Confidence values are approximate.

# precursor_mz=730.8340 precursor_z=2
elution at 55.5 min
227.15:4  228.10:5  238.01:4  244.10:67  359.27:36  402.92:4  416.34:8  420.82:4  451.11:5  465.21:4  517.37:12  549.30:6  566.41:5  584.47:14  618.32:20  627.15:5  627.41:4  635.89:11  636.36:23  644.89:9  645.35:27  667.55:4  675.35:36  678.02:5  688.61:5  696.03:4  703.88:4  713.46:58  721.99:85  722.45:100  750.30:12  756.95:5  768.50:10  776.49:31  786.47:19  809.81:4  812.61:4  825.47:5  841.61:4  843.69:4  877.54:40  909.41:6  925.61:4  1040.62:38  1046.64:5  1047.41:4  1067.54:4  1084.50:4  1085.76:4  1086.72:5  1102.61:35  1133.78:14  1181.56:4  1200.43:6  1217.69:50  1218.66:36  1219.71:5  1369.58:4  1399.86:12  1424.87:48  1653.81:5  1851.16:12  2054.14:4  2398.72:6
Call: ATTFYTTGTTGDPK, high, 99%
Mass error: -20.3 ppm; Intensity explained: 57%; From protein: Long-chain fatty acid-CoA ligase (dnl_45980, A0A975BBJ9); Taxon: Desulfonema limicola
Fragment annotation: y2 (244.10), y3 (359.27), y4 (416.34), y5 (517.37), y6 (618.32), y7 (675.35), y8 (776.49), y9 (877.54), y10 (1040.62), y12²⁺ (644.89), b5 (584.47), b7 (786.47), b8 (843.69), b11 (1102.61), b12 (1217.69), y2-NH3 (227.15), y12-H2O²⁺ (635.89), b5-H2O (566.41), b6-H2O (667.55), b7-H2O (768.50), b8-H2O (825.47), b11-H2O (1084.50), precursor-H2O²⁺ (721.99), b12 iso1 (1218.66)

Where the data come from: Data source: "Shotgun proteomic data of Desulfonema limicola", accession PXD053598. This one is from Desulfonema limicola str. Jadebusen. Recorded for this sample: strain: Jadebusen; material: cells; extract: whole-cell urea/thiourea lysate, tryptic in-solution digest (shotgun). The peptides result from digestion with trypsin. MS instrument: Bruker Daltonics amaZon series. Fragments were measured at unit resolution, so match them within 0.5 m/z.